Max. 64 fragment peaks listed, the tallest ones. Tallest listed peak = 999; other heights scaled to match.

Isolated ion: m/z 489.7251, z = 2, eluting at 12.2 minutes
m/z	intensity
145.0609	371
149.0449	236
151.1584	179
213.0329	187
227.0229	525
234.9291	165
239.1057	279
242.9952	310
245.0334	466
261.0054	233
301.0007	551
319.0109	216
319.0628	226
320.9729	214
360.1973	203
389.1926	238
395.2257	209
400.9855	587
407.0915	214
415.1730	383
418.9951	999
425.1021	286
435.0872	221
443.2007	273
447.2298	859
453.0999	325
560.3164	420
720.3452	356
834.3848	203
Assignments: 360.20 is y3 +QGR, 447.23 is y4 +S, 560.32 is y5 +I, 720.35 is y6 +C[Carbamidomethyl], 389.19 is y7++ +G, 834.38 is y8 +G, 145.06 is b2 +SG
Sequence: SGGGC[Carbamidomethyl]ISQGR [very high, 99%]
Formula: C36H63N15O15S
Calculated monoisotopic mass: 977.4349 Da
Error: +0.8 ppm
Share of listed intensity explained: 27%
Bond coverage: 6 of 9
Protein: Ketosamine-3-kinase (FN3KRP, Q9HA64)
Organism: Homo sapiens
Observed mass: 977.436 Da

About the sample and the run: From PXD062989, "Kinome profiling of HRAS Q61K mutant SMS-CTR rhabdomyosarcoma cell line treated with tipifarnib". The sample under study is from Homo sapiens. Conditions of this sample: strain: SMS-CTR; material: rhabdomyosarcoma cell line; genotype: HRAS Q61K mutant; extract: multiplexed kinase inhibitor bead enrichment. The peptides result from digestion with trypsin. Precursors were fragmented using HCD; instrument: Q Exactive HF.